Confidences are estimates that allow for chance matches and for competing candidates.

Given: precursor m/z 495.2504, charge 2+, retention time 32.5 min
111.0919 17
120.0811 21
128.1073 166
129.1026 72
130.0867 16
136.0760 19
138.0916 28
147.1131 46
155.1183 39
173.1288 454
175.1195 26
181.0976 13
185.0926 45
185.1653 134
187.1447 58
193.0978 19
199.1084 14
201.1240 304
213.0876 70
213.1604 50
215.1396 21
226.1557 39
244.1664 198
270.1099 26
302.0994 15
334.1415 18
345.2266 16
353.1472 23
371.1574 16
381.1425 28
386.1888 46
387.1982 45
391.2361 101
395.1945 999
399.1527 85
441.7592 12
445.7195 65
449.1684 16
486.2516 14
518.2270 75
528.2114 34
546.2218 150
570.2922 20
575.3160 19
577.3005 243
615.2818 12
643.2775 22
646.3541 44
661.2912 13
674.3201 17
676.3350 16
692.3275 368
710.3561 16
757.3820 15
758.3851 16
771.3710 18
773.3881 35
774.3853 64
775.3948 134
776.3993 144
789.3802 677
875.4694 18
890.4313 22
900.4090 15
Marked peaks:
mz,ion
120.08,Imm-F
129.10,y1-H2O
130.09,y1-NH3
147.11,y1
173.13,a2
181.10,int. TP-H2O
185.09,int. PD-CO
199.11,int. TP
201.12,b2
213.09,int. PD
226.16,y2-H2O
244.17,y2
270.11,int. PDG
302.10,int. DGE
334.14,int. GEF
371.16,int. TPDG
386.19,y7-H2O^2+
391.24,y3
395.19,y7^2+
399.15,int. PDGE
445.72,y8^2+
449.17,int. DGEF
486.25,precursor-H2O^2+
546.22,int. PDGEF
577.30,y5
643.28,int. PDGEFP
674.32,y6-H2O
692.33,y6
771.37,y7-H2O
789.38,y7
890.43,y8
Candidate sequences:
  VTPDGEFPK (prob. 0.99)
PTMs: none
Elemental formula: C45H68N10O15
Monoisotopic mass: 988.4866 Da
Error: -0.3 ppm
Matched intensity: 75%
Bonds covered: 7 of 8
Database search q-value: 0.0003
Protein's organism: Mus musculus
Observed mass: 988.486 Da
Probable second peptide in the scan: LVEATEGLR, 2+, precursor 494.28. Ions: y1 175.12, b2 213.16, y3 345.23, y5 575.32, y6 646.35, y7 775.39

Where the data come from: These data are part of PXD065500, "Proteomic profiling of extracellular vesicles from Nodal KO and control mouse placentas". The specimen is from Mus musculus. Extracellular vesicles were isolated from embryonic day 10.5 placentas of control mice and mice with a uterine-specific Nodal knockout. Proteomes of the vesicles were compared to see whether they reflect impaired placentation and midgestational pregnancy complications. Experimental condition: material: placental extracellular vesicles; time: embryonic day 10.5; extract: size exclusion chromatography EVs, gel band. Proteolysis was carried out with trypsin. Tandem mass spectra were obtained on Orbitrap Fusion.